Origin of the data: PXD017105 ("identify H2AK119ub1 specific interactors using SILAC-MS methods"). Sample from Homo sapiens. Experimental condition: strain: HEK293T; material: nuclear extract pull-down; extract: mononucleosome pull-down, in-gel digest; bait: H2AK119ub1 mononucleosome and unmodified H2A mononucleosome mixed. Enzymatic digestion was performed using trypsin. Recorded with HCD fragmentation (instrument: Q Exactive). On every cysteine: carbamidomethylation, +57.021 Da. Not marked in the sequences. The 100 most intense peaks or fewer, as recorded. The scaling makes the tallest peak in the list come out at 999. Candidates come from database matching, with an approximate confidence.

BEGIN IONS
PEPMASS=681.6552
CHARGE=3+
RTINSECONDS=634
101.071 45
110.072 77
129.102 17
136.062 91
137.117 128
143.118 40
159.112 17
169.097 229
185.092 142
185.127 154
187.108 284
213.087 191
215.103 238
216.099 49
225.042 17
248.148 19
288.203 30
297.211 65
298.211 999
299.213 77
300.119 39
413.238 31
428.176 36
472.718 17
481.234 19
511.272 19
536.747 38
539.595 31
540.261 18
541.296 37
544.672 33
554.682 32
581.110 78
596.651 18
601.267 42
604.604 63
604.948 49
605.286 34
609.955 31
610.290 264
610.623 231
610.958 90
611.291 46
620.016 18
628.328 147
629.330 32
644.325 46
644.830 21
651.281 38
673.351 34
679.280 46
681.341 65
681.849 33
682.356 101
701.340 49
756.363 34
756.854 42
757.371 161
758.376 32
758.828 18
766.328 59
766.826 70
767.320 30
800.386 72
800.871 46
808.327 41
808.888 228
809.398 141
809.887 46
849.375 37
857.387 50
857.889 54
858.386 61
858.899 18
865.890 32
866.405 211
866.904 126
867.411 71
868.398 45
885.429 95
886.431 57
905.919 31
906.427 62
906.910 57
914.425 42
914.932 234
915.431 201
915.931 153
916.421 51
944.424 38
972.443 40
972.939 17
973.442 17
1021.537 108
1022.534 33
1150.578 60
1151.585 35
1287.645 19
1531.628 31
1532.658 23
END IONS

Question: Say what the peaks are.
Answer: 101.07 Q immonium; 110.07 H immonium; 185.09 int(DP-CO); 185.13 y1; 187.11 a2; 213.09 int(DP); 215.10 b2; 216.10 int(SQ); 298.21 y2; 299.21 y2 isotope; 300.12 int(PDS); 413.24 y3; 428.18 int(PDSQ); 511.27 y8++; 541.30 y4; 610.29 y15+++; 610.62 y15+++ isotope; 610.96 y15+++ 2nd isotope; 611.29 y15+++ 3rd isotope; 628.33 y5; 629.33 y5 isotope; 644.33 y10++; 644.83 y10++ isotope; 679.28 int(PDSQNH); 701.34 y11++; 756.36 y12-H2O++; 756.85 y12-NH3++; 757.37 y6; 758.38 y6 isotope; 808.89 y13++; 866.41 y14++; 866.90 y14++ isotope; 867.41 y14++ 2nd isotope; 868.40 y7-NH3; 885.43 y7; 886.43 y7 isotope; 905.92 y15-H2O++; 906.43 y15-H2O++ isotope; 914.93 y15++; 915.43 y15++ isotope; 915.93 y15++ 2nd isotope; 972.44 y16++; 972.94 y16++ isotope; 973.44 y16++ 2nd isotope; 1021.54 y8; 1022.53 y8 isotope; 1150.58 y9; 1151.59 y9 isotope; 1287.65 y10

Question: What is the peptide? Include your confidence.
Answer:
* VDPDSQNHEK[Label:13C(6)15N(2)]QESQDLR[Label:13C(6)15N(4)] 99%